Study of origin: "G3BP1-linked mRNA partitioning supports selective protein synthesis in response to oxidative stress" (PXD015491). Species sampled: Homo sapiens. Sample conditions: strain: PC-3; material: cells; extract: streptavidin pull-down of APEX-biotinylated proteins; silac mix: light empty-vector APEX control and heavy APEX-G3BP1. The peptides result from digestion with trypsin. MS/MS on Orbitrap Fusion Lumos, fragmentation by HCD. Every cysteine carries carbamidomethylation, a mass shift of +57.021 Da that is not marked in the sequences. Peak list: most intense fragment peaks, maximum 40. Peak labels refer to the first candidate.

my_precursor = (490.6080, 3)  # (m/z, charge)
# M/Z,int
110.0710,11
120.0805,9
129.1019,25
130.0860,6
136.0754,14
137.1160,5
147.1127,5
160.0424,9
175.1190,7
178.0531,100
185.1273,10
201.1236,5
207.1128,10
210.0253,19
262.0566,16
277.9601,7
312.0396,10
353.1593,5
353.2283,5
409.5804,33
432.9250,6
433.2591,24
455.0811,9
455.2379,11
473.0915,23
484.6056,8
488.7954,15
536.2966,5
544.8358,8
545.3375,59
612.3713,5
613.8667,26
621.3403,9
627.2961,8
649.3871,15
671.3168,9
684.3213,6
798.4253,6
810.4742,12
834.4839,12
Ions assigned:
185.1273,y1
612.3713,y5
810.4742,y7
488.7954,y8^2
545.3375,y9^2
613.8667,y10^2
409.5804,y10^3
649.3871,y11^2
433.2591,y11^3
484.6056,p-H2O^3
110.0710,imm(H)
Proposed sequence: GDAHLR[Label:13C(6)15N(4)]PTSLVQR[Label:13C(6)15N(4)] (very high)
Molecular formula: C49[13C]12H104N14[15N]8O19
Theoretical neutral mass: 1468.8013 Da
Error: +0.6 ppm
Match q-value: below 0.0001
Source protein: 182 kDa tankyrase-1-binding protein (TNKS1BP1, Q9C0C2)
Species: Homo sapiens
Stretches of unproven order: G1-D2, P7-T8, S9-Q12